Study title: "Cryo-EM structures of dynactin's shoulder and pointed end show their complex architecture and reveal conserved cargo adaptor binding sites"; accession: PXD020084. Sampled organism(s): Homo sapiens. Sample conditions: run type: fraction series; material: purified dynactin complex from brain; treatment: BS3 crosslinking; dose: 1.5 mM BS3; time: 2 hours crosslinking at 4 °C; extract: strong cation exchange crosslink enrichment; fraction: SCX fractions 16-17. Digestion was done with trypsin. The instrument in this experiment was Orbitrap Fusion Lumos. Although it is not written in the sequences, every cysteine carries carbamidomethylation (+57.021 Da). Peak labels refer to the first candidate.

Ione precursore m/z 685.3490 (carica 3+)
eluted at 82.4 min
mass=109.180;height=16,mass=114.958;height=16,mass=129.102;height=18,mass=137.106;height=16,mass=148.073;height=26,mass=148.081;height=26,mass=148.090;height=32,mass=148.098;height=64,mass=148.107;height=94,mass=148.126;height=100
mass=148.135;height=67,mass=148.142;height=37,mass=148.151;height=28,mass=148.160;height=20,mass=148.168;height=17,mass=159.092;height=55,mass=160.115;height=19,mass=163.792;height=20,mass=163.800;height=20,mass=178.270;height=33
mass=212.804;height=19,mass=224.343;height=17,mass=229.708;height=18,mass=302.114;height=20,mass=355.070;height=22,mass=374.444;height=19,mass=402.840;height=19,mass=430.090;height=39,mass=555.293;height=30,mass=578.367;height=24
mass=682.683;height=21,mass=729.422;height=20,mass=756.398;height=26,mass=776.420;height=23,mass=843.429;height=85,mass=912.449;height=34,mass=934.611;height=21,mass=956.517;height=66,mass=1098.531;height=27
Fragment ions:
| m/z | ion |
|---|---|
| 555.293 | y4 |
| 912.449 | y7 |
| 1098.531 | y8 |
| 756.398 | b7 |
| 843.429 | b8 |
| 956.517 | b9 |
| 129.102 | y1-H2O |
| 159.092 | Imm-W |
Best candidate: SGIIRNDSIWDELFFNK (prob. 90%)
Calculated monoisotopic mass: 2053.0269 Da
Mass error: -0.8 ppm
Explained intensity: 27%
Cleavages seen: 5 of 16
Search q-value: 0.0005
Protein: Long-chain-fatty-acid--CoA ligase 6 (ACSL6, Q9UKU0)
Location: 403-419
Neutral mass: 2053.025 Da
Residues whose order the peaks leave open: S1-D7, D11-L13, F14-K17